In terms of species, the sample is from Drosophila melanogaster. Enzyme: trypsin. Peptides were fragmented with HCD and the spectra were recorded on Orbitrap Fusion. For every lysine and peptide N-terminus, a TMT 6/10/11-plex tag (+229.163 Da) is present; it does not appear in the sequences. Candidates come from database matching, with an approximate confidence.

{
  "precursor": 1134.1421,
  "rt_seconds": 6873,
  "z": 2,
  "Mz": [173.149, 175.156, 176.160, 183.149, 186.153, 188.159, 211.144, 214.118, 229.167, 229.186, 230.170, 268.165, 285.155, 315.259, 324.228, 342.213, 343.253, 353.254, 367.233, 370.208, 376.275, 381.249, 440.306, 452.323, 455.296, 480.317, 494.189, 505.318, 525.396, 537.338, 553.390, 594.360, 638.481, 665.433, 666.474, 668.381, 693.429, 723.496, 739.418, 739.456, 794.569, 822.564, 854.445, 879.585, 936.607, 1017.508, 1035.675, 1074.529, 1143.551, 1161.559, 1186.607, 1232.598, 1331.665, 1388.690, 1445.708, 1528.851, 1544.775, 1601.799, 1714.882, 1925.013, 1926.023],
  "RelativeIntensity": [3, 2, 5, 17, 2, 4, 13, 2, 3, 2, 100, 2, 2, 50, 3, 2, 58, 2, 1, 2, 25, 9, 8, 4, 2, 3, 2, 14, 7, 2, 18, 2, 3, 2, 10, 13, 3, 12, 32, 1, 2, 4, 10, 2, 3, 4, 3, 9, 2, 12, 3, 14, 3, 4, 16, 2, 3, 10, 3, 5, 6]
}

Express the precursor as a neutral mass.
The value is 2266.270 Da, the product of (m/z − 1.00728) and 2.

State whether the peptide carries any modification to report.
The answer is no.

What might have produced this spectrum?
IPIIGVGGVASGYDAYEK
P(correct): 0.99
Also possible: none

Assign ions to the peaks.
183.149  internal PI-CO
211.144  internal PI
214.118  internal GVG
230.170  whole tag
285.155  internal GGVA
315.259  a1
324.228  internal PII
343.253  b1
376.275  y1
381.249  internal PIIG
440.306  b2
480.317  internal PIIGV
505.318  y2
525.396  a3
537.338  internal PIIGVG
553.390  b3
638.481  a4
666.474  b4
668.381  y3
723.496  b5
739.418  y4
794.569  a6
822.564  b6
854.445  y5
879.585  b7
936.607  b8
1017.508  y6
1035.675  b9
1074.529  y7
1143.551  y8-H2O
1161.559  y8
1232.598  y9
1331.665  y10
1388.690  y11
1445.708  y12
1528.851  b14
1544.775  y13
1601.799  y14
1714.882  y15
1925.013  y17
1926.023  y17 iso1

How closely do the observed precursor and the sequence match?
theoretical_mz=1134.1380; error=+3.6 ppm.